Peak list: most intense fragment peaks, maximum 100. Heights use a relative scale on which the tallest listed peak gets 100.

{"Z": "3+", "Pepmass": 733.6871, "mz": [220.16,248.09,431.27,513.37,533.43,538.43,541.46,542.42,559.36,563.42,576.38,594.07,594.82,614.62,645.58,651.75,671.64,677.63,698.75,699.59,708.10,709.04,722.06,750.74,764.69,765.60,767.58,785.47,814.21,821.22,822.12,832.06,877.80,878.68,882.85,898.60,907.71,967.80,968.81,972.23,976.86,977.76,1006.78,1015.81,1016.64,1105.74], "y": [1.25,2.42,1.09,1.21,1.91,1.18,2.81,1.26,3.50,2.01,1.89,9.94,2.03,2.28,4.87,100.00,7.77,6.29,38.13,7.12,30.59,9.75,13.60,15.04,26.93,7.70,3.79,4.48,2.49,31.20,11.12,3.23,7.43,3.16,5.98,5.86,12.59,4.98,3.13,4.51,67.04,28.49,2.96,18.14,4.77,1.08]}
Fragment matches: y4+ 431.27 | y11++ 594.07 | y13++ 708.10 | y14++ 764.69 | y15++ 821.22 | y18++ 976.86 | b2+ 248.09 | b5+ 559.36 | b7+ 785.47 | b8+ 898.60 | b14++ 750.74 | y12++ or y18+++ 651.75
ID: C(+57.02)SPTLLLLN(+0.98)GQAAC(+57.02)HMAQGR
Estimated probability: 75%
Competing matches: C(+57.02)SPTLLLLNGQ(+0.98)AAC(+57.02)HMAQGR, probability 10%; another sequence or form, probability 15%
Source protein: Coatomer subunit epsilon (COPE, O14579)
Protein positions: 212-231

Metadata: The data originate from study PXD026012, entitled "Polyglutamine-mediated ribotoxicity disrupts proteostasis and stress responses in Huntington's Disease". Species listed for the study: Homo sapiens and Mus musculus. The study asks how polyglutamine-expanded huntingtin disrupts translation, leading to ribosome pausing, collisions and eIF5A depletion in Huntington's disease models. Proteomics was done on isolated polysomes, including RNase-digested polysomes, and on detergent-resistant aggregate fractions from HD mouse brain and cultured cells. Experimental condition: method: CID, ion trap MS/MS peak list (MaxQuant). Cleavage enzyme: trypsin. Fragments were measured at unit resolution, so match them within 0.5 m/z.